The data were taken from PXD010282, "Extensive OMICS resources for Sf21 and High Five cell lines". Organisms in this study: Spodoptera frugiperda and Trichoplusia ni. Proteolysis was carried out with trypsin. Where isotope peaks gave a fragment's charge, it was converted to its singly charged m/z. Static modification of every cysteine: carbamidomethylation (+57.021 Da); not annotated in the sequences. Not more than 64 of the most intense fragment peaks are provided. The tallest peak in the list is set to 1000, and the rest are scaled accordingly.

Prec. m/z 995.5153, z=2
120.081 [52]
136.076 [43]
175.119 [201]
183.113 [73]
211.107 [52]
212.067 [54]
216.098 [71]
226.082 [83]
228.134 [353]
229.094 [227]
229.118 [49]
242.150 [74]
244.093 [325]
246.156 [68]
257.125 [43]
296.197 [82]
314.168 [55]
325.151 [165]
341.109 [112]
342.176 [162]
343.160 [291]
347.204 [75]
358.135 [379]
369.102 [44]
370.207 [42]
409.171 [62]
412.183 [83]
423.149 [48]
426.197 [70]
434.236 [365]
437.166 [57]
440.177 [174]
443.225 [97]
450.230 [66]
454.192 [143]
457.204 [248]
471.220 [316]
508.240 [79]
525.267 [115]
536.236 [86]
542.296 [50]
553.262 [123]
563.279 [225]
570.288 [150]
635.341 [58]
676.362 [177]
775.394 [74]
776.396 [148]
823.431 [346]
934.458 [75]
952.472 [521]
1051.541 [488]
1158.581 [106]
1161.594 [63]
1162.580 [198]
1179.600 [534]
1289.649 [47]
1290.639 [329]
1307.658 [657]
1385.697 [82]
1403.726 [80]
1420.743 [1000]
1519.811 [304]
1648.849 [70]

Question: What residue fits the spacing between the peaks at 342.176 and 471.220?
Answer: The spacing of 129.044 matches glutamate (E), whose residue mass is 129.043.

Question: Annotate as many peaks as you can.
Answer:
175.119	y1
246.156	y2
347.204	y3
434.236	y4
563.279	y5
676.362	y6
823.431	y7
952.472	y8
1051.541	y9
1179.600	y10
1307.658	y11
1420.743	y12
1519.811	y13
1648.849	y14
228.134	b2
342.176	b3
471.220	b4
570.288	b5
934.458	y8-H2O
1161.594	y10-H2O
1162.580	y10-NH3
1289.649	y11-H2O
1290.639	y11-NH3
1403.726	y12-NH3
211.107	b2-NH3
325.151	b3-NH3
454.192	b4-NH3
553.262	b5-NH3
443.225	a4
542.296	a5
216.098	internal-NE-CO
226.082	internal-NE-H2O
229.094	internal-NN
229.118	internal-EV
242.150	internal-LQ
244.093	internal-NE
257.125	internal-QQ
343.160	internal-NEV
358.135	internal-NNE
370.207	internal-LQQ
457.204	internal-NNEV
120.081	Imm-F

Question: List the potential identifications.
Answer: INNEVLQQVEFLESTAR - near certain

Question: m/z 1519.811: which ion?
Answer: The peak at m/z 1519.811 is the ion y13, which here means the last 13 residues (VLQQVEFLESTAR), charge 1+.

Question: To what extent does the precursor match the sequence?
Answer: The error is -0.3 ppm, given a calculated m/z of 995.5156.

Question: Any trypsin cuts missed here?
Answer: Count: 0.